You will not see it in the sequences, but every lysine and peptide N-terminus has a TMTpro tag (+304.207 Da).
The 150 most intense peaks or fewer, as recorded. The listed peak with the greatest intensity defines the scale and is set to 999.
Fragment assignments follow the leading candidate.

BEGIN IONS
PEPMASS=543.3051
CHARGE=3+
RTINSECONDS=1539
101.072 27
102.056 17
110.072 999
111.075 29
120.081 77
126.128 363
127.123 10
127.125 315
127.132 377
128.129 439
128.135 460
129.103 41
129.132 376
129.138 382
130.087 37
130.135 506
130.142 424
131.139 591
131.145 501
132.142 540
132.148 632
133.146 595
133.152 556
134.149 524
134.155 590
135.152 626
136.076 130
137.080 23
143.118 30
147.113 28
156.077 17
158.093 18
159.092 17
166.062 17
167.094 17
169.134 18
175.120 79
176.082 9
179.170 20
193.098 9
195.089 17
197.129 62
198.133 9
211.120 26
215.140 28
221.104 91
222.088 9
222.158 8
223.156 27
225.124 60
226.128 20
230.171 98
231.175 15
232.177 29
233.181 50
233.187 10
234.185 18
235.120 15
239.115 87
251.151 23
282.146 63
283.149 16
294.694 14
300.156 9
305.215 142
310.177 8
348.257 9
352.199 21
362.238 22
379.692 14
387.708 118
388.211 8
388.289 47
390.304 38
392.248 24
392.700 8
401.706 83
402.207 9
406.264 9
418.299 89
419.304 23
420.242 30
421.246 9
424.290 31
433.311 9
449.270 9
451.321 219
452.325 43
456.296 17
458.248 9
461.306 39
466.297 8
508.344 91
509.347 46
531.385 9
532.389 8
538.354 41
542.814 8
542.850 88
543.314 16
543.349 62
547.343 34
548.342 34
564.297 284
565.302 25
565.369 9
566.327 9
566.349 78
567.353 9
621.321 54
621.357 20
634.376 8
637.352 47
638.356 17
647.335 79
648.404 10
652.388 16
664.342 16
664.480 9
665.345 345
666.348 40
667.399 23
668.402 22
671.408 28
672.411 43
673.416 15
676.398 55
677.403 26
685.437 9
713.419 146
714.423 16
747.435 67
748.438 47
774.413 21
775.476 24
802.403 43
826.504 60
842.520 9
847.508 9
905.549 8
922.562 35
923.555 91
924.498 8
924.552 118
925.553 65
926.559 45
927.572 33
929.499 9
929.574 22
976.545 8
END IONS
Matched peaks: y1 +K at 451.321, y2 +D at 566.349, y3 +F at 713.419, y4 +L at 826.504, b1 +S at 392.248, b2 +G at 449.270, b3 +D at 564.297, b4 +T at 665.345, b5 +H at 802.403, b5^2+ at 401.706, b6^2+ +L at 458.248, y1-H2O at 433.311, y2-H2O at 548.342, b4-H2O at 647.335, b5-H2O^2+ at 392.700, a4 at 637.352, a5 at 774.413, int TH-CO at 211.120, int TH-H2O at 221.104, int HL-CO at 223.156, int TH at 239.115, int HL at 251.151, int THL at 352.199, immonium H at 110.072, immonium F at 120.081, cleaved tag at 305.215, reporter at 126.128, reporter at 127.123, reporter at 127.125, reporter at 127.132, reporter at 128.129, reporter at 128.135, reporter at 129.132, reporter at 129.138, reporter at 130.135, reporter at 130.142, reporter at 131.139, reporter at 131.145, reporter at 132.142, reporter at 132.148, reporter at 133.146, reporter at 133.152, reporter at 134.149, reporter at 134.155, reporter at 135.152, immonium H M+1 at 111.075, b5^2+ M+1 at 402.207, y1 M+1 at 452.325, b3 M+1 at 565.302, y2 M+1 at 567.353, a4 M+1 at 638.356, b4 M+1 at 666.348, y3 M+1 at 714.423
Assignment: SGDTHLFDK
Certainty: 0.99
Also possible: none
Elemental formula: C60[13C]14H116N14[15N]4O22
Theoretical neutral mass: 1626.8863 Da
Error: +4.4 ppm
Share of listed intensity explained: 80%
Backbone bonds with an ion: 8 of 8
Species: Mus musculus
Residues whose order the peaks leave open: none

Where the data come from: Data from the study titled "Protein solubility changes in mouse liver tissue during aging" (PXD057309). Sample organism: Mus musculus. Peptides were produced with trypsin as the protease. Instrument used: Orbitrap Exploris 480. Fragmentation used: HCD.